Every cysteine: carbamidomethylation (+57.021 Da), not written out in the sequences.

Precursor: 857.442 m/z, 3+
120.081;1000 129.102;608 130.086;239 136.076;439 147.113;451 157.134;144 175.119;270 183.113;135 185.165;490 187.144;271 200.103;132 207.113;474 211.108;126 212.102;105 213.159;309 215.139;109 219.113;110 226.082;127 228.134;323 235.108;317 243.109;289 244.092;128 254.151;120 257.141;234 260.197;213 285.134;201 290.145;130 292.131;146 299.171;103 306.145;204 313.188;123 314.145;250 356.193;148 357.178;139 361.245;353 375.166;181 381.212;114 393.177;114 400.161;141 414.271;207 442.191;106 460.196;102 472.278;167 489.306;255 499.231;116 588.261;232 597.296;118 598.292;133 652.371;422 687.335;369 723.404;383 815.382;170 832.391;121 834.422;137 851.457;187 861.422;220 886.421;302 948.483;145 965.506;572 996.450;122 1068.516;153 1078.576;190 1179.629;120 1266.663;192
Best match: SDKEQVQAISFASTINQAYQTLK
Assignment confidence: 99%
Other candidates: none found
Elemental formula: C112H180N30O39 | Calculated mass: 2569.3024 Da | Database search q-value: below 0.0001 | From protein: Co-chaperone protein HscB (hscB, B4EZU5) | Residues: 40-62 | Precursor neutral mass: 2569.304 Da | Residues the ladder does not order: S1-E4, I9-A12
Interpreted peaks: 120.08: F immonium, 129.10: y1-H2O, 965.51: y8, 207.11: internal SF-CO, 147.11: y1, 136.08: Y immonium, 652.37: y5, 723.40: y6, 687.34: b6, 361.25: y3, 228.13: internal QV, 235.11: internal SF, 886.42: b8, 243.11: internal NQ, 187.14: internal TI-CO, 489.31: y4, 314.15: internal NQA, 130.09: y1-NH3, 588.26: b5, 260.20: y2, 306.15: internal SFA, 1266.66: y11, 1078.58: y9, 851.46: y7, 375.17: internal YQT-H2O, 815.38: b7, 472.28: y4-NH3, 1068.52: b10-H2O, 356.19: internal QVQ, 292.13: internal YQ, 948.48: y8-NH3, 357.18: internal EQV, 834.42: y7-NH3, 200.10: internal QA, 313.19: internal QAI, 1179.63: y10, 393.18: internal YQT, 219.11: internal FA, 215.14: internal TI, 442.19: b4-H2O, 299.17: internal VQA, 460.20: b4

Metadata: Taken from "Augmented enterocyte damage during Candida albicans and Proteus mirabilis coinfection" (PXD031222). The study's record names Candida albicans and Proteus mirabilis HI4320. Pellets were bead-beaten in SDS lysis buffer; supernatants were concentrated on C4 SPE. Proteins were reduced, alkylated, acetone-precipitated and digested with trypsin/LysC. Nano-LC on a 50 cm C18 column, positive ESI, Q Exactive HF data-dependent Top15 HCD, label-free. Sample details: strain: HI4320; medium: KBM cell culture medium; treatment: none (unconditioned medium); time: 5 h. The peptides result from digestion with trypsin. Mass spectrometer: Q Exactive HF.